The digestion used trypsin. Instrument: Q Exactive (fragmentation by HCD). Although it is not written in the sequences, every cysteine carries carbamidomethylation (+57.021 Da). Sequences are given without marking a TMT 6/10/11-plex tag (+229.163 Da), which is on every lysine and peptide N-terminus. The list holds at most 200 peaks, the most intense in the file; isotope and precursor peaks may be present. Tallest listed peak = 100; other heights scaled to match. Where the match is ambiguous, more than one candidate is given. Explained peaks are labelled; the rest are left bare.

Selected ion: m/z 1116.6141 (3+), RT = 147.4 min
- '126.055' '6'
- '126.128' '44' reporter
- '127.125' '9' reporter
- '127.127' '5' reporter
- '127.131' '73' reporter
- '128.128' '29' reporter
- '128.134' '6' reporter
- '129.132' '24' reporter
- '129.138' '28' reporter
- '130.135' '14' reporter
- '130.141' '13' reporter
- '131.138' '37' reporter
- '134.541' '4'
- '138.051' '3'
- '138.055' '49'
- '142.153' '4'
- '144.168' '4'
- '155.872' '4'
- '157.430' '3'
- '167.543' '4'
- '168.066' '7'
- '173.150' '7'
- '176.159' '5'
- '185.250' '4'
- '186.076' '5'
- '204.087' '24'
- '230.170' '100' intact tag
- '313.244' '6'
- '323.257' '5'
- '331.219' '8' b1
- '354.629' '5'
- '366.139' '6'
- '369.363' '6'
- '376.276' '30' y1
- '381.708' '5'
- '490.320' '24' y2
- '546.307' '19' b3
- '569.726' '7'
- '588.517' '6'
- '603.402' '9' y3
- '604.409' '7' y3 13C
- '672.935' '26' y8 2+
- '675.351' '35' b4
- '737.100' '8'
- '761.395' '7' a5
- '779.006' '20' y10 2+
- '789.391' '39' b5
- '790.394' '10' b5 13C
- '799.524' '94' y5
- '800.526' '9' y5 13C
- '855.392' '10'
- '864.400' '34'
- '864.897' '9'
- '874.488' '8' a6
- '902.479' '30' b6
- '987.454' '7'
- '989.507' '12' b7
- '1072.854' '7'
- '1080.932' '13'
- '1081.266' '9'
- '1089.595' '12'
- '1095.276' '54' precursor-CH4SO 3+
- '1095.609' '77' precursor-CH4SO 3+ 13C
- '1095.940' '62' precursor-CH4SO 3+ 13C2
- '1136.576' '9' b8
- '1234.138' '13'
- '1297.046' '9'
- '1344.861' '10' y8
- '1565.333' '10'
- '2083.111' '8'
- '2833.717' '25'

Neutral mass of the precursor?
Subtract 1.00728 from the m/z and multiply the result by 3: 3346.820 Da.

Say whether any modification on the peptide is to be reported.
Yes. The peptide carries the following: oxidation on M11.

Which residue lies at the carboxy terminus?
K, that is, lysine.

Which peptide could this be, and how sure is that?
TSQENISFETM(ox)YDVLSTKPVLNK (confidence 0.90)

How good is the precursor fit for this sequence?
Error +7.9 ppm vs. calculated m/z 1116.6052.

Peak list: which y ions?
y1, y2, y3, y5, y8 and y10.

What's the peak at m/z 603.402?
You are looking at y3 at m/z 603.402, which corresponds to the last 3 residues (LNK), charge 1+.